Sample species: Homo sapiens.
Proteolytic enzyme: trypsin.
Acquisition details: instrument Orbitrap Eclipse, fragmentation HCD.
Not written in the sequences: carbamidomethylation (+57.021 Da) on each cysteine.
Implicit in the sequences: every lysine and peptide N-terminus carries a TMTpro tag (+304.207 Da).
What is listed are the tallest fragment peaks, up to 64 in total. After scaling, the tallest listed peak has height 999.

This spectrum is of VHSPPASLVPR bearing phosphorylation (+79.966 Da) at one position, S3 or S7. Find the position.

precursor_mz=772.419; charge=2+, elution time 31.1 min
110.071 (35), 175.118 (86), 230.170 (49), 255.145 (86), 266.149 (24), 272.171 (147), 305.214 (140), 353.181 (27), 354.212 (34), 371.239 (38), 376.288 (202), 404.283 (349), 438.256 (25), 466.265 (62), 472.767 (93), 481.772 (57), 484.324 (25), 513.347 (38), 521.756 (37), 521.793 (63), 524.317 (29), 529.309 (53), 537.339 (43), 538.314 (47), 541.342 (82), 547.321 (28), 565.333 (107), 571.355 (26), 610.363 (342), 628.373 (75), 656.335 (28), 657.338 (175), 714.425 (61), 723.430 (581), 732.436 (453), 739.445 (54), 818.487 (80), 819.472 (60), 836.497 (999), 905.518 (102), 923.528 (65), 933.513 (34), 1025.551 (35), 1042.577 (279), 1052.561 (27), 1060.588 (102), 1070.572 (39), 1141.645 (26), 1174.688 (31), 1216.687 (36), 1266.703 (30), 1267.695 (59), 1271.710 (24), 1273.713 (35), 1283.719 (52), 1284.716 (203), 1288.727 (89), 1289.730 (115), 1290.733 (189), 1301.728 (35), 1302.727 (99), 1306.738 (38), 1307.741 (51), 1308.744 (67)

The peptide is VHS(+79.97)PPASLVPR; the site is S3. Supporting ion data: y_5 at 571.355, y_7 at 739.445 and y_8 at 836.497. Fit: S3, not S7.

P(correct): 0.99
Fragment assignments:
m/z 175.12: y_1
m/z 272.17: y_2
m/z 371.24: y_3
m/z 484.32: y_4
m/z 571.36: y_5
m/z 739.45: y_7
m/z 836.50: y_8
m/z 404.28: b_1
m/z 541.34: b_2
m/z 255.15: y_2-NH3
m/z 354.21: y_3-NH3
m/z 818.49: y_8-H2O
m/z 819.47: y_8-NH3
m/z 905.52: y_9-H3PO4
m/z 1042.58: y_10-H3PO4
m/z 521.79: y_10-H3PO4++
m/z 610.36: b_3-H3PO4
m/z 438.26: b_6-H3PO4++
m/z 481.77: b_7-H3PO4++
m/z 521.76: b_7-H2O++
m/z 538.31: b_8-H3PO4++
m/z 1174.69: b_9-H3PO4
m/z 376.29: a_1
m/z 513.35: a_2
m/z 723.43: p-H3PO4++
m/z 266.15: PPA internal
m/z 353.18: PPAS internal
m/z 466.27: PPASL internal
m/z 565.33: PPASLV internal
m/z 110.07: Imm-H
m/z 305.21: tag ion